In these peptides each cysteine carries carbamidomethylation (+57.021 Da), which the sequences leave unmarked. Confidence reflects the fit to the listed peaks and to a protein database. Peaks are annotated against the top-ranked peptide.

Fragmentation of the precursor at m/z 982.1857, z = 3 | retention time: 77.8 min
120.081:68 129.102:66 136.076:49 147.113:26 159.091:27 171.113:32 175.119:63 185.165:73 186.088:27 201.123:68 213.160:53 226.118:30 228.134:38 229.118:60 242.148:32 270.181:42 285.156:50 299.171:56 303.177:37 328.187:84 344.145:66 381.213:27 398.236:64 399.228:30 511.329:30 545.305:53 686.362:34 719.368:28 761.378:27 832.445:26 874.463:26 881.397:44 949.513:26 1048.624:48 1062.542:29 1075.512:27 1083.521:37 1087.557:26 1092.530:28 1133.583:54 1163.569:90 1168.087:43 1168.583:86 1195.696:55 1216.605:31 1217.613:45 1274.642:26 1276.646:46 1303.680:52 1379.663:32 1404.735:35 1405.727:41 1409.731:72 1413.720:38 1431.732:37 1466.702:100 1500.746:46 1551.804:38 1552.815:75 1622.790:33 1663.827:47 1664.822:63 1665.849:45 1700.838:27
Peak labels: 175.119 (y1) | 303.177 (y2) | 545.305 (y4) | 761.378 (y6) | 874.463 (y7) | 1092.530 (y8) | 1163.569 (y9) | 1276.646 (y10) | 1413.720 (y11) | 1500.746 (y12) | 1663.827 (y13) | 1168.087 (y20 2+) | 1217.613 (y21 2+) | 171.113 (b2) | 270.181 (b3) | 398.236 (b4) | 511.329 (b5) | 1075.512 (y8-NH3) | 381.213 (b4-NH3) | 285.156 (int(GVQ)) | 136.076 (Imm-Y) | 159.091 (Imm-W) | 1168.583 (y20 2+ M+1) | 1664.822 (y13 M+1)
Proposed peptides:
1. LGVQLVGLSVDSIYSHIAW[+31.9898]LTDIEQR | 0.90
Modifications: dioxidation on W19 | Chemical formula: C132H210N34O42 | Calculated mass: 2943.5342 Da | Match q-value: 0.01 | Neutral mass: 2943.535 Da | Residues whose order the peaks leave open: L1-G2, G7-I13, T21-D22, I23-E24

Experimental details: Sample details: organism: Metallosphaera javensis; material: whole cells; treatment: none (host monoculture). For digestion, trypsin was used. Acquisition: HCD on Orbitrap Exploris 480.